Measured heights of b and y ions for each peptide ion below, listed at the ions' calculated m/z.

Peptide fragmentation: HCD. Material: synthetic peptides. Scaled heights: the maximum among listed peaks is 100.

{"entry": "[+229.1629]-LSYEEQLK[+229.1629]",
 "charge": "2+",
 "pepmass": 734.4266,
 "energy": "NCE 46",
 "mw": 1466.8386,
 "peakList": [[343.254, 100, "b1"], [376.276, 75, "y1"], [430.286, 96, "b2"], [489.360, 31, "y2"], [593.350, 36, "b3"], [617.418, 14, "y3"], [722.392, 57, "b4"], [746.461, 10, "y4"], [851.435, 35, "b5"], [875.504, 5, "y5"], [979.493, 14, "b6"], [1038.567, 2, "y6"], [1092.578, 1, "b7"], [1125.599, 3, "y7"]]}

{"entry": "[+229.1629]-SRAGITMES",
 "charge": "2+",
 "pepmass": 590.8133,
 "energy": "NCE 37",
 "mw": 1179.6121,
 "peakList": [[106.050, 10, "y1"], [235.092, 7, "y2"], [301.185, 8, "b4²⁺"], [317.202, 2, "b1"], [357.727, 7, "b5²⁺"], [366.133, 4, "y3"], [408.250, 42, "b6²⁺"], [473.771, 32, "b7²⁺"], [538.292, 100, "b8²⁺"], [601.362, 5, "b4"], [714.446, 9, "b5"], [815.494, 25, "b6"], [864.424, 4, "y8"], [946.534, 14, "b7"], [1075.577, 4, "b8"]]}

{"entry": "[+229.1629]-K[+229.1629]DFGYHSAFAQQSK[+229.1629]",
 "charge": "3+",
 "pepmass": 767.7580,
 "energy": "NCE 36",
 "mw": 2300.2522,
 "peakList": [[351.731, 45, "b2²⁺"], [376.276, 80, "y1"], [425.265, 7, "b3²⁺"], [453.776, 23, "b4²⁺"], [463.308, 68, "y2"], [535.308, 40, "b5²⁺"], [587.428, 10, "b1"], [591.366, 71, "y3"], [603.837, 100, "b6²⁺"], [616.833, 7, "y9²⁺"], [647.353, 91, "b7²⁺"], [682.872, 78, "b8²⁺"], [719.425, 65, "y4"], [756.406, 49, "b9²⁺"], [790.462, 84, "y5"], [791.925, 31, "b10²⁺"], [855.954, 15, "b11²⁺"], [906.545, 24, "b4"], [919.983, 7, "b12²⁺"], [937.530, 57, "y6"], [1008.568, 37, "y7"], [1069.608, 44, "b5"], [1095.600, 54, "y8"]]}

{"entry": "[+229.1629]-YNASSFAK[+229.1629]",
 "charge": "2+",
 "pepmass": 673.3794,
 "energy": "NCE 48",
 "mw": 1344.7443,
 "peakList": [[376.276, 64, "y1"], [393.234, 93, "b1"], [447.313, 44, "y2"], [507.276, 100, "b2"], [578.314, 37, "b3"], [594.381, 18, "y3"], [665.346, 33, "b4"], [681.413, 9, "y4"], [752.378, 19, "b5"], [768.445, 10, "y5"], [839.482, 6, "y6"], [899.446, 4, "b6"]]}